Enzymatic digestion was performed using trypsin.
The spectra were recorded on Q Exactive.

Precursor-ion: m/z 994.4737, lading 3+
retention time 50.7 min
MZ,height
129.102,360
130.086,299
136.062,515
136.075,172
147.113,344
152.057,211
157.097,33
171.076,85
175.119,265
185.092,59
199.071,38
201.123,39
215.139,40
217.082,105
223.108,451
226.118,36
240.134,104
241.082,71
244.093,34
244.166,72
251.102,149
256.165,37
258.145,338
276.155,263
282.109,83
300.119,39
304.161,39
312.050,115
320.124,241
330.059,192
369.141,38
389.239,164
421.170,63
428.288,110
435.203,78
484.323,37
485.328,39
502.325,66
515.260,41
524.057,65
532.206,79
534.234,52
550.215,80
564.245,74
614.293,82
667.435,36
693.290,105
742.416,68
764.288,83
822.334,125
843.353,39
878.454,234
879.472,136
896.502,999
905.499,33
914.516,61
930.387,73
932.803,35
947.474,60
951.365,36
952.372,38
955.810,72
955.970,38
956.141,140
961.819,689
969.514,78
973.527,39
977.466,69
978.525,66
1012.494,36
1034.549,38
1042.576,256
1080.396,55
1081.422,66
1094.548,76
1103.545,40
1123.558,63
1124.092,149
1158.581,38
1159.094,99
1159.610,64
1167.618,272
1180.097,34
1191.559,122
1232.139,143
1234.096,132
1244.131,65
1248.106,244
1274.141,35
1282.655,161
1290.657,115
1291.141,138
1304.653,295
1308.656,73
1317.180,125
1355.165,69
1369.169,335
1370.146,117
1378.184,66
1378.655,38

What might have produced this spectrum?
SYS(ph)TESYGASQTRPVSARPTMAALLEK
Chance of being right: 95%

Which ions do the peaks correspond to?
y1	147.113
y2	276.155
y3	389.239
y4	502.325
y9	973.527
y14++	742.416
y18++	978.525
y20++	1042.576
y21++	1124.092
y22++	1167.618
y23++	1232.139
y24++	1282.655
b2	251.102
y1-H2O	129.102
y1-NH3	130.086
y2-H2O	258.145
y18-H2O++	969.514
y22-NH3++	1159.094
y24-NH3++	1274.141
y25-H3PO4++	1317.180
b3-H3PO4	320.124
b4-H3PO4	421.170
b5-H3PO4	550.215
b18-H3PO4++	955.970
b23-H3PO4++	1191.559
b24-H3PO4++	1248.106
b25-H3PO4++	1304.653
b26-H3PO4++	1369.169
a2	223.108
parent-H3PO4+++	961.819
int. ES-H2O	199.071
int. ES	217.082
int. AAL	256.165
Imm-Y	136.075

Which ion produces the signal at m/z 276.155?
Peak at m/z 276.155, assigned y2: the last 2 residues (EK), charge 1+.

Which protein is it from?
Leucine-rich repeat-containing protein 7 (Lrrc7, Q80TE7), residues 1204 to 1230.

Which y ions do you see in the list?
y1, y2, y3, y4, y9, y14, y18, y20, y21, y22, y23 and y24.